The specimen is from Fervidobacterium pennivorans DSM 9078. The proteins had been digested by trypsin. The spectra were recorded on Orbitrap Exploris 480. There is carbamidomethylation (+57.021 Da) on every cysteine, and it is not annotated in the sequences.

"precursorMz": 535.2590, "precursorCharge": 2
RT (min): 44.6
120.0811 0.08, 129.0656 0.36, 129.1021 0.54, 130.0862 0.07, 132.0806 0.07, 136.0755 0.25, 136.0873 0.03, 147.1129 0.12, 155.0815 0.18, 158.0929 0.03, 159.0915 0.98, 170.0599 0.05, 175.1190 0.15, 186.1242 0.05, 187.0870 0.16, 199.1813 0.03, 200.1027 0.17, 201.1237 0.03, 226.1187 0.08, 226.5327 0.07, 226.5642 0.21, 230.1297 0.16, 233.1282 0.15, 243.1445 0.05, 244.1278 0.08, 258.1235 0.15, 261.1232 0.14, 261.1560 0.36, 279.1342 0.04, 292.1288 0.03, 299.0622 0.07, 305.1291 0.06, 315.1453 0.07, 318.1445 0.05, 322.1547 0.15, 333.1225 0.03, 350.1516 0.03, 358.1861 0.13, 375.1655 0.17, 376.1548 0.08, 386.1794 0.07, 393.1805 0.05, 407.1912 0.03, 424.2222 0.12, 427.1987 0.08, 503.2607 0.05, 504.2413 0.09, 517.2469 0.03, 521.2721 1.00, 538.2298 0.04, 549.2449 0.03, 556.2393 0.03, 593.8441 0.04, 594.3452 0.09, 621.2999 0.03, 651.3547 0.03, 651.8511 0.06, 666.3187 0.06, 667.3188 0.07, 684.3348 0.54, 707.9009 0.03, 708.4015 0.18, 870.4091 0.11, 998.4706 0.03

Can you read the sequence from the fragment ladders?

Precursor neutral mass is 1068.503 Da (m/z 535.2590, charge state 2+).

y series from the C-terminal end, starting value H2O + H+ (19.018):
y1 147.1129: +128.0951 = K
y2 261.1560: +114.0431 = N
y3 424.2222: +163.0662 = Y
y4 521.2721: +97.0499 = P
y5 684.3348: +163.0627 = Y
y6 870.4091: +186.0743 = W
y? 998.4706: +128.0615 = possibly Q, or A + G (order not shown)
The whole peptide (MH+) lies 71.04 above the last y ion, matching A

b ions: N-terminus first, starting mass one proton (1.007):
b? 129.0656: +128.0583 = possibly Q, or A + G (order not shown)
b? 200.1027: +71.0371 = A
b? 386.1794: +186.0767 = W
b? 549.2449: +163.0655 = Y

The complement of y 998.4706 lies 57.02 from b 129.0656: G

The peptide matched here is AGAWYPYNK; its mass is calculated as 1068.503 Da.

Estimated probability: 0.99
Annotated peaks:
129.0656 b2
129.1021 y1-H2O
130.0862 y1-NH3
136.0755 immonium Y
147.1129 y1
159.0915 immonium W
200.1027 b3
230.1297 internal-AW-CO
233.1282 internal-YP-CO
243.1445 y2-H2O
244.1278 y2-NH3
258.1235 internal-AW
261.1232 internal-YP
261.1560 y2
315.1453 internal-GAW
322.1547 internal-WY-CO
350.1516 internal-WY
358.1861 a4
375.1655 internal-PYN
386.1794 b4
407.1912 y3-NH3
424.2222 y3
427.1987 y6-NH3++
503.2607 y4-H2O
504.2413 y4-NH3
521.2721 y4
538.2298 internal-YPYN
549.2449 b5
684.3348 y5
870.4091 y6
998.4706 y8